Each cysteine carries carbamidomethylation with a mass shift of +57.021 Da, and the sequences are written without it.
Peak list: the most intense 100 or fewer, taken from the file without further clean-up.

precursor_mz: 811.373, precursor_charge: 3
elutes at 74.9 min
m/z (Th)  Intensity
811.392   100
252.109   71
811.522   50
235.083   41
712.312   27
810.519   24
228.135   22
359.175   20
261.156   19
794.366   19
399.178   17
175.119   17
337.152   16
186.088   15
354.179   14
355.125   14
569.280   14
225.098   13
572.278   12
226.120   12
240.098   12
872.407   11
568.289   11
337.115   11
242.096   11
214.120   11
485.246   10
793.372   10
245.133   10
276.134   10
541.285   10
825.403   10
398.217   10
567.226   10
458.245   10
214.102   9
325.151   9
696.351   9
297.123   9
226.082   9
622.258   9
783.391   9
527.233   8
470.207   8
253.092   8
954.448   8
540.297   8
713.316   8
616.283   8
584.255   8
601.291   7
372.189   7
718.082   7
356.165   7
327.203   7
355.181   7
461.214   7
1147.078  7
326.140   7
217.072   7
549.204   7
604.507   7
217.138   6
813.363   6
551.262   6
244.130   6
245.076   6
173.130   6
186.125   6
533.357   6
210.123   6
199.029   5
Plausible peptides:
* NHFQGQIEQYSIDYHSSHNK | very strong, 99%
Formula: C106H150N32O35 | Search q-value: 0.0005 | Organism: Chlamydomonas reinhardtii | Precursor neutral mass: 2431.097 Da | Residues the ladder does not order: N1-H2, Q9-D13, Y14-H15, N19-K20
Fragment annotation: 235.08 is b2-NH3; 244.13 is y2-NH3; 252.11 is b2; 261.16 is y2; 398.22 is y3; 399.18 is b3; 461.21 is int FQGQ; 485.25 is y4; 527.23 is b4; 567.23 is b5-NH3; 572.28 is y5; 584.26 is b5; 712.31 is b6; 713.32 is b6+i; 825.40 is b7; 872.41 is y7; 954.45 is b8

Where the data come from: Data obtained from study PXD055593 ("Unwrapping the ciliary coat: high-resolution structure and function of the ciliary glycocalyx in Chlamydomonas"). The sample is from Chlamydomonas reinhardtii. Sample details: strain: M32; genotype: wild type; material: isolated cilia. The proteins had been digested by trypsin. Mass spectrometer Q Exactive HF, fragmentation HCD.